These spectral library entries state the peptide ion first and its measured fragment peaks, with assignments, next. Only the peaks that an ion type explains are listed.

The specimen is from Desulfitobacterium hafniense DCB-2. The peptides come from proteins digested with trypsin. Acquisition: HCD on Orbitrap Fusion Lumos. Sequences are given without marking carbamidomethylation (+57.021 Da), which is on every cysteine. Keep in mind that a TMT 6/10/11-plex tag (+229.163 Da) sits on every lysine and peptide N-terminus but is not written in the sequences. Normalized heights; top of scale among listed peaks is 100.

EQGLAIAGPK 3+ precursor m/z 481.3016
157.135; 6 "LA-CO internal"
185.130; 4 "LA internal"
230.172; 61 "cleaved tag"
237.170; 26 "y_2++"
265.681; 3 "y_3++"
331.221; 3 "a_1"
359.216; 9 "b_1"
376.279; 68 "y_1"
473.333; 46 "y_2"
487.276; 10 "b_2"
530.355; 46 "y_3"
544.298; 55 "b_3"
601.393; 31 "y_4"
629.388; 22 "a_4"
657.383; 65 "b_4"
700.426; 12 "a_5"
714.478; 4 "y_5"
728.420; 100 "b_5"
841.506; 8 "b_6"
Conf.: very strong

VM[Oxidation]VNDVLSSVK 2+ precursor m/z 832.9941
230.172; 100 "cleaved tag"
301.246; 67 "a_1"
329.149; 9 "VND internal"
329.241; 35 "b_1"
376.279; 49 "y_1"
412.279; 18 "b_2-CH4SO"
457.338; 14 "y_2-H2O"
475.348; 14 "y_2"
476.280; 6 "b_2"
511.350; 14 "b_3-CH4SO"
562.381; 26 "y_3"
625.391; 11 "b_4-CH4SO"
649.415; 28 "y_4"
740.421; 51 "b_5-CH4SO"
762.499; 25 "y_5"
800.994; 69 "prec-CH4SO++"
804.417; 13 "b_5"
839.489; 21 "b_6-CH4SO"
861.567; 24 "y_6"
903.482; 9 "b_6"
952.573; 15 "b_7-CH4SO"
976.598; 9 "y_7"
1039.608; 8 "b_8-CH4SO"
1090.630; 14 "y_8"
1189.701; 12 "y_9"
1272.748; 30 "y_10-CH4SO"
Conf.: very strong